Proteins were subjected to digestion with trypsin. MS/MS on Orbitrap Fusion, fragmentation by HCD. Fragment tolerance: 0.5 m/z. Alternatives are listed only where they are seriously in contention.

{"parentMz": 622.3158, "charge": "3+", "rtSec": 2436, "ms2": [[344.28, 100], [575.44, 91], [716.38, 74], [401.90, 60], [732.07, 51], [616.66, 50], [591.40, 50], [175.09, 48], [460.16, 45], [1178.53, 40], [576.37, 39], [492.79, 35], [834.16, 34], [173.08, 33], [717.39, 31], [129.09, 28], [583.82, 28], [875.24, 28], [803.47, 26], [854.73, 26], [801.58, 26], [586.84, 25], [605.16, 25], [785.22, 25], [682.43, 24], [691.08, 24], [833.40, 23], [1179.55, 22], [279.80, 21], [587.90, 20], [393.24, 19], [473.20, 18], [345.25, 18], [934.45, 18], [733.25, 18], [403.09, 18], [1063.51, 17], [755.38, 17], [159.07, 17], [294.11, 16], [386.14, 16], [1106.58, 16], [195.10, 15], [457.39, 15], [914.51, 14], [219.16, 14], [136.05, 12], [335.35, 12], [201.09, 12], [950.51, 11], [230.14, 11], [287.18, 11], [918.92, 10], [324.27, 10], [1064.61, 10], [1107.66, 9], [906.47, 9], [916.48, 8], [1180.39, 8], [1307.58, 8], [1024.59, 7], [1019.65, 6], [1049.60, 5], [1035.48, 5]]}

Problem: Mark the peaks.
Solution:
  344.28 y5^2
  575.44 y9^2
  716.38 b6
  401.90 y6^2 or b7^2
  732.07 y12^2
  616.66 precursor-H2O^3
  175.09 y1
  1178.53 b10
  717.39 b6 iso1
  803.47 b7
  682.43 y11^2
  1179.55 b10 iso1
  279.80 y4^2
  393.24 b7-H2O^2
  934.45 b8
  1063.51 b9
  386.14 b3-NH3
  457.39 y7-H2O^2
  219.16 a2
  230.14 y3^2 or b2-NH3
  1064.61 b9 iso1
  916.48 b8-H2O
  1307.58 b11
  1035.48 a9

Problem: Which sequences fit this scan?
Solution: VFRVVDSMEDEVQRR
Posterior probability: 99%
Other possibilities: none found

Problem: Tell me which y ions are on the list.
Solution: y1, y4, y5, y9, y11 and y12.

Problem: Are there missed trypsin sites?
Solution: The peptide has 2, after R3 and R14.

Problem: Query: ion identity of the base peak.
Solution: For m/z 344.28, the assignment is y5^2: the last 5 residues (EVQRR), charge 2+.

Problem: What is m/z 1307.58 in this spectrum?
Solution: The m/z 1307.58 peak is b11, meaning the first 11 residues (VFRVVDSMEDE), charge 1+.